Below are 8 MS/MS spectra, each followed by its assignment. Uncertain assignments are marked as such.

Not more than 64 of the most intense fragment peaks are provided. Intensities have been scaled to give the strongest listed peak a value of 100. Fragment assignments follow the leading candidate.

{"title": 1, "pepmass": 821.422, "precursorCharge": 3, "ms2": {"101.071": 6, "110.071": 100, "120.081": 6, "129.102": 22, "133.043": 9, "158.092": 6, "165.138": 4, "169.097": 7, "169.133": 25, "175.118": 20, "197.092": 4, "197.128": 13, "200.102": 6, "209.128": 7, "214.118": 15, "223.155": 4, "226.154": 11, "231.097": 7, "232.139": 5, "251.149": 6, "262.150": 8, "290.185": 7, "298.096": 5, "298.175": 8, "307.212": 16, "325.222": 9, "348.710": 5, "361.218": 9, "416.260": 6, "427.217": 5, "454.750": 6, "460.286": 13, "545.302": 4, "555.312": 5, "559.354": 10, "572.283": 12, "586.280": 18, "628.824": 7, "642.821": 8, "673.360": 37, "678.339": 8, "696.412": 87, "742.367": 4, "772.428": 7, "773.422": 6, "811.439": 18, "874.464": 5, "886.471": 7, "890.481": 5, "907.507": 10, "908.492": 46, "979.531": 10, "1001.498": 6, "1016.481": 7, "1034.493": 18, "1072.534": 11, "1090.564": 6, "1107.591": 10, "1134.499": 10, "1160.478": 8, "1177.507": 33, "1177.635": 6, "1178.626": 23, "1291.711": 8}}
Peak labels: y1 = 175.118 | y2 = 262.150 | y3 = 361.218 | y4 = 460.286 | y5 = 559.354 | y6 = 696.412 | y6++ = 348.710 | y7 = 811.439 | y8 = 908.492 | y8++ = 454.750 | y9 = 979.531 | y10 = 1107.591 | y11 = 1178.626 | y12 = 1291.711 | b2 = 226.154 | b3 = 325.222 | b5 = 555.312 | b7 = 773.422 | b8 = 874.464 | b9 = 1034.493 | b10++ = 586.280 | b11++ = 642.821 | b12++ = 678.339 | b13++ = 742.367 | y1-NH3 = 158.092 | y8-H2O = 890.481 | y10-NH3 = 1090.564 | b2-NH3 = 209.128 | b3-H2O = 307.212 | b9-H2O = 1016.481 | internal AP = 169.097 | internal PV-CO = 169.133 | internal PV = 197.128 | internal AQ = 200.102 | internal HL-CO = 223.155 | internal TE = 231.097 | internal HL = 251.149 | internal C[+57.0215]H = 298.096 | internal PVT = 298.175 | internal PVTE = 427.217 | Imm-Q = 101.071 | Imm-H = 110.071 | Imm-F = 120.081 | Imm-C(cam) = 133.043
Best candidate: KPVTEFATC[+57.0215]HLAQAPN[+0.9840]HVVVSR 0.99
Bond coverage: 18 of 21

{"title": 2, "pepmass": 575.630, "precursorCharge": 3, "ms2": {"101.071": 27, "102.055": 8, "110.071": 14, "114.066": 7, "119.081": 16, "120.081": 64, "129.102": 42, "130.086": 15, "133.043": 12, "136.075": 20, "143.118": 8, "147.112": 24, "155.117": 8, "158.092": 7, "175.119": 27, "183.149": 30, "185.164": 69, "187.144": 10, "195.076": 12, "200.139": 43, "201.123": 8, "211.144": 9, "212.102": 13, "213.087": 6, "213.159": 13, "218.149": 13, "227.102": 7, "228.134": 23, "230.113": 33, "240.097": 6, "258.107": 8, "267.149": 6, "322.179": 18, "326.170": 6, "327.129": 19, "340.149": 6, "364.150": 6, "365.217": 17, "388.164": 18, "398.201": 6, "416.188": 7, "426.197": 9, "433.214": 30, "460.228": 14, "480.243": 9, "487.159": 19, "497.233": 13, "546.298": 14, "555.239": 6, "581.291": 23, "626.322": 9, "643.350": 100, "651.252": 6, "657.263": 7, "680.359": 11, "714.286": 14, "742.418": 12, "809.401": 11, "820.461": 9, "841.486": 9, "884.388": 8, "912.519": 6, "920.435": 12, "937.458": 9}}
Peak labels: y1 = 175.119 | y4 = 433.214 | y5 = 546.298 | y6 = 643.350 | y6++ = 322.179 | y7 = 742.418 | y8 = 841.486 | y9 = 912.519 | b2 = 228.134 | b3 = 388.164 | b6 = 714.286 | b8 = 884.388 | y1-NH3 = 158.092 | y4-NH3 = 416.188 | y6-NH3 = 626.322 | a2 = 200.139 | internal PND = 327.129 | internal PNDV = 426.197 | internal C[+57.0215]PND = 487.159 | internal PNDVA = 497.233 | Imm-C(cam) = 133.043
Best candidate: [+57.0215]-GIC[+57.0215]PNDVAVVPISGNR 0.75

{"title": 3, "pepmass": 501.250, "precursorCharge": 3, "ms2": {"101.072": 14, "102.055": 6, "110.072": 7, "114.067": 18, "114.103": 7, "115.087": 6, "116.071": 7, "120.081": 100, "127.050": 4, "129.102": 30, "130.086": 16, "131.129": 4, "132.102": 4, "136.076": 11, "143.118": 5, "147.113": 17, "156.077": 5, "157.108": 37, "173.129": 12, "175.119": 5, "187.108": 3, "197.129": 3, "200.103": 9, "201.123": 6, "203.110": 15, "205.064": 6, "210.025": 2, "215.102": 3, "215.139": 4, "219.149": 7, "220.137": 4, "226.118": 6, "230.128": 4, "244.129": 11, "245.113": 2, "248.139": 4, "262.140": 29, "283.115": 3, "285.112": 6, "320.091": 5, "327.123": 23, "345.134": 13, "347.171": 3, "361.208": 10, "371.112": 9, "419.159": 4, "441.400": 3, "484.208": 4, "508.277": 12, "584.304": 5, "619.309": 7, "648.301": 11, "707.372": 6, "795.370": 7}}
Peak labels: y1 = 147.113 | y2 = 262.140 | y3 = 361.208 | y4 = 508.277 | y6 = 707.372 | b6 = 648.301 | b7 = 795.370 | y1-H2O = 129.102 | y1-NH3 = 130.086 | y2-H2O = 244.129 | y2-NH3 = 245.113 | y5-NH3 = 619.309 | b6-CH4SO = 584.304 | internal TV-CO = 173.129 | internal VD-CO = 187.108 | internal AQ = 200.103 | internal TV = 201.123 | internal M[+15.9949]G = 205.064 | internal VD = 215.102 | internal M[+15.9949]GD = 320.091 | internal FAQ = 347.171 | internal VM[+15.9949]GD = 419.159 | Imm-Q = 101.072 | Imm-F = 120.081
Best candidate: KTVM[+15.9949]GDFAQFVDK 0.99
Bond coverage: 6 of 12
Protein match: Albumin (Alb, P02770)
Residues: 569-581

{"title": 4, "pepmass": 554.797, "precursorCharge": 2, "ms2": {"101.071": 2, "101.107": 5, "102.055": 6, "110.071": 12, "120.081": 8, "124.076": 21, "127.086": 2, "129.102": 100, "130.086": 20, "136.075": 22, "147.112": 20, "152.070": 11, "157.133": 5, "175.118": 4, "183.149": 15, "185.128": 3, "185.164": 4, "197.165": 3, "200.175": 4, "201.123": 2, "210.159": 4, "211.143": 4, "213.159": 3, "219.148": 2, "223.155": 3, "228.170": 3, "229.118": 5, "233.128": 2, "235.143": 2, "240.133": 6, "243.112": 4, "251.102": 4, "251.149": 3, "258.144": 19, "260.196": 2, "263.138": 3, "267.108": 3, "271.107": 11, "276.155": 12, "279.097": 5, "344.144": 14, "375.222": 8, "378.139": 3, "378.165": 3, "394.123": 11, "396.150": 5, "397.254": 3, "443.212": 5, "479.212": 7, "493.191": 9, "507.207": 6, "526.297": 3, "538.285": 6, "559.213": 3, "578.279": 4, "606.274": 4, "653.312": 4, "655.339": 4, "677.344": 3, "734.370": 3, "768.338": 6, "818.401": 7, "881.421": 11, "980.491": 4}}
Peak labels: y1 = 147.112 | y2 = 276.155 | y3 = 375.222 | y4 = 538.285 | y5 = 653.312 | y6 = 768.338 | y7 = 881.421 | y8 = 980.491 | b2 = 228.170 | b6 = 734.370 | y1-H2O = 129.102 | y1-NH3 = 130.086 | y2-H2O = 258.144 | b2-H2O = 210.159 | b2-NH3 = 211.143 | a1 = 101.107 | a2 = 200.175 | internal IN[+0.9840]D = 344.144 | internal DYV = 378.165 | internal N[+0.9840]DY = 394.123 | internal VIN[+0.9840]D = 443.212 | internal N[+0.9840]DYV = 493.191 | internal IN[+0.9840]DY = 507.207 | Imm-E = 102.055 | Imm-Y = 136.075
Best candidate: KVIN[+0.9840]DYVEK 0.99
Bond coverage: 8 of 8

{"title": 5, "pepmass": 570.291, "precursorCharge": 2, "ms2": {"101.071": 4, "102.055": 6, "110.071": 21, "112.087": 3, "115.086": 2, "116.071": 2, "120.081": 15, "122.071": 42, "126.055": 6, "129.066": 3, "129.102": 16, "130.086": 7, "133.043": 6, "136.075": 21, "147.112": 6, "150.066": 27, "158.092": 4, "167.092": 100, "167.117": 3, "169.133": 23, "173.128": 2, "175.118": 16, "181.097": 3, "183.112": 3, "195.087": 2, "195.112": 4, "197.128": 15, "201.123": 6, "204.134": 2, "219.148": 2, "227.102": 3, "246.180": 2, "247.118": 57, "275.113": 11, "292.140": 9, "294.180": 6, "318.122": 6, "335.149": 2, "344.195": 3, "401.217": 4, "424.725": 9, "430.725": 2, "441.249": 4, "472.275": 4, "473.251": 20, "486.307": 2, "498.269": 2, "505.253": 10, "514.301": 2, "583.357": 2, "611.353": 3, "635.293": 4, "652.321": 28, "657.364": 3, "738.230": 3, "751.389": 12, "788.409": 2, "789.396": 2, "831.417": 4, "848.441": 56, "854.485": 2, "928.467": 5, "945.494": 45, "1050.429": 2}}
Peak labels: y1 = 175.118 | y2 = 335.149 | y4 = 505.253 | y5 = 652.321 | y6 = 751.389 | y7 = 848.441 | y7++ = 424.725 | y8 = 945.494 | y8++ = 473.251 | b1 = 195.087 | b2 = 292.140 | y1-NH3 = 158.092 | y2-NH3 = 318.122 | y5-NH3 = 635.293 | y7-NH3 = 831.417 | y8-NH3 = 928.467 | a1 = 167.092 | internal PP-CO = 167.117 | internal PV-CO = 169.133 | internal PP = 195.112 | internal PV = 197.128 | internal PPV = 294.180 | internal PVF = 344.195 | internal PVFG = 401.217 | internal PPVF = 441.249 | internal PPVFG = 498.269 | internal PVFGL = 514.301 | internal PPVFGL = 611.353 | Imm-H = 110.071 | Imm-R-NH3 = 112.087 | Imm-F = 120.081 | Imm-C(cam) = 133.043
Best candidate: [+57.0215]-HPPVFGLC[+57.0215]R 0.50 / H[+57.0215]PPVFGLC[+57.0215]R 0.40
Too few site-determining ions to place the modification firmly.
Protein match: Histidine-rich glycoprotein (Hrg, Q99PS8)
Residues: 209-217

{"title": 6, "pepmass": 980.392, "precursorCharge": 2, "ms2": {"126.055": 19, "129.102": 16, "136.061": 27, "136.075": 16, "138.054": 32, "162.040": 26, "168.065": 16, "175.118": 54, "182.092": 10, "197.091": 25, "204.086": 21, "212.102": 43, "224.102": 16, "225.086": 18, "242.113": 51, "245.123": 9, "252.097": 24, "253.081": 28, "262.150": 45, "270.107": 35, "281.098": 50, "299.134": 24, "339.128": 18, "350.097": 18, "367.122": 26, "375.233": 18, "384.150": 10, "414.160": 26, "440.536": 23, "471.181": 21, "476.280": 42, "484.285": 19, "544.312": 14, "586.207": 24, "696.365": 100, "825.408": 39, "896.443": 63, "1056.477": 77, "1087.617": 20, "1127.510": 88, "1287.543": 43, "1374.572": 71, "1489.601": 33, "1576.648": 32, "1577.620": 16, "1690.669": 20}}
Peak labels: y1 = 175.118 | y2 = 262.150 | y3 = 375.233 | y4 = 476.280 | y6 = 696.365 | y7 = 825.408 | y8 = 896.443 | y9 = 1056.477 | y10 = 1127.510 | y11 = 1287.543 | y12 = 1374.572 | y13 = 1489.601 | y15 = 1690.669 | b2 = 270.107 | b3 = 384.150 | b4 = 471.181 | b5 = 586.207 | y2-NH3 = 245.123 | b2-H2O = 252.097 | b3-NH3 = 367.122 | a2 = 242.113 | internal PN = 212.102 | internal PNS = 299.134 | internal PNSD = 414.160 | Imm-Y = 136.075
Best candidate: [+57.0215]-DPNSDSC[+57.0215]AC[+57.0215]AEGYTLSR 0.45 / D[+57.0215]PNSDSC[+57.0215]AC[+57.0215]AEGYTLSR 0.25
Too few site-determining ions to place the modification firmly.

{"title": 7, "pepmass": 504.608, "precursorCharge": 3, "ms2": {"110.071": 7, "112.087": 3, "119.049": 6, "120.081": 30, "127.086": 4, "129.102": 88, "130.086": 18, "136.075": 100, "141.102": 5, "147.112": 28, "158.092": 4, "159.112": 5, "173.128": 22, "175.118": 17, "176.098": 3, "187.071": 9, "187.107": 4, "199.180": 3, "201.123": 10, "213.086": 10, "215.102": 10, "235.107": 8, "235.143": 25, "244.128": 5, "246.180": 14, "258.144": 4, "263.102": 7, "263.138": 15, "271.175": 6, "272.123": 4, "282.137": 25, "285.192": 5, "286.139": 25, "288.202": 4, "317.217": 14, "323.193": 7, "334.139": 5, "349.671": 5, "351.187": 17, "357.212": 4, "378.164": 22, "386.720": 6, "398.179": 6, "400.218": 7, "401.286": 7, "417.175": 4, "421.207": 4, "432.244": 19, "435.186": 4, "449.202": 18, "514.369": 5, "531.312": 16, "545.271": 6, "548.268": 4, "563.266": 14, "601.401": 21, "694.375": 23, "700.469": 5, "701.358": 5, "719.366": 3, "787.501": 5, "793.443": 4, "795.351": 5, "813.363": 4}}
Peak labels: y1 = 147.112 | y2 = 246.180 | y3 = 317.217 | y3++ = 159.112 | y4 = 432.244 | y5 = 531.312 | y6 = 694.375 | y7 = 793.443 | b2 = 285.192 | b3 = 400.218 | b6 = 719.366 | y1-NH3 = 130.086 | b6-H2O = 701.358 | b6-H2O++ = 351.187 | a1 = 129.102 | internal TV-CO = 173.128 | internal DA = 187.071 | internal VD-CO = 187.107 | internal TV = 201.123 | internal VD = 215.102 | internal DF-CO = 235.107 | internal VY-CO = 235.143 | internal KD = 244.128 | internal DF = 263.102 | internal VY = 263.138 | internal VDA = 286.139 | internal DFA = 334.139 | internal YVD = 378.164 | internal DFAT = 435.186 | internal YVDA = 449.202 | Imm-F = 120.081 | Imm-Y = 136.075
Best candidate: [+57.0215]-VKDFATVYVDAVK 0.65 / VK[+57.0215]DFATVYVDAVK 0.05
Too few site-determining ions to place the modification firmly.

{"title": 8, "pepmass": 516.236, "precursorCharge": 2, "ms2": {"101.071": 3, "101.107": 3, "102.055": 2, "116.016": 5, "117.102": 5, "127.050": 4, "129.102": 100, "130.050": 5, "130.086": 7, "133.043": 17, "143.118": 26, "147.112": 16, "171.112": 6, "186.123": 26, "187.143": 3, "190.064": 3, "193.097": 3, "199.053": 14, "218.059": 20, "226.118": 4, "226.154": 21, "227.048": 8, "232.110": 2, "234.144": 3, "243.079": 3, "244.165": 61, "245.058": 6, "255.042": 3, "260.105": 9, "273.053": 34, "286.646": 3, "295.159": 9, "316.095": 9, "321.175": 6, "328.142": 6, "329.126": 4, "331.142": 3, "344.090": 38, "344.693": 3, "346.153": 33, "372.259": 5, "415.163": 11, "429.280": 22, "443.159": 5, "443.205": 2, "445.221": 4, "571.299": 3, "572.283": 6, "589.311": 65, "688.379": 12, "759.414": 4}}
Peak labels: y1 = 147.112 | y2 = 244.165 | y3 = 372.259 | y4 = 429.280 | y5 = 589.311 | y5++ = 295.159 | y6 = 688.379 | y6++ = 344.693 | y7 = 759.414 | b2 = 273.053 | b3 = 344.090 | b4 = 443.159 | y1-H2O = 129.102 | y1-NH3 = 130.086 | y2-H2O = 226.154 | y5-NH3 = 572.283 | y5-NH3++ = 286.646 | b2-H2O = 255.042 | a1 = 116.016 | a2 = 245.058 | a3 = 316.095 | a4 = 415.163 | internal AV-CO = 143.118 | internal AV = 171.112 | internal GK = 186.123 | internal C[+57.0215]G-CO = 190.064 | internal C[+57.0215]G = 218.059 | internal VC[+57.0215]-CO = 232.110 | internal VC[+57.0215] = 260.105 | internal AVC[+57.0215] = 331.142 | internal C[+57.0215]GK = 346.153 | internal C[+57.0215]GKP = 443.205 | internal VC[+57.0215]GK = 445.221 | Imm-K = 101.107 | Imm-E = 102.055 | Imm-C(cam) = 133.043
Best candidate: C[+39.9949]EAVC[+57.0215]GKPK 0.75

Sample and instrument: Derived from Rattus norvegicus. Scent marks, urine or clitoral gland extracts diluted in 25 mM ammonium bicarbonate, in-solution trypsin digestion; nanoLC C18 (50 cm) 3-40% acetonitrile gradient, Q Exactive or Q Exactive HF, DDA top-10 HCD, label-free quantification. The protease here was trypsin.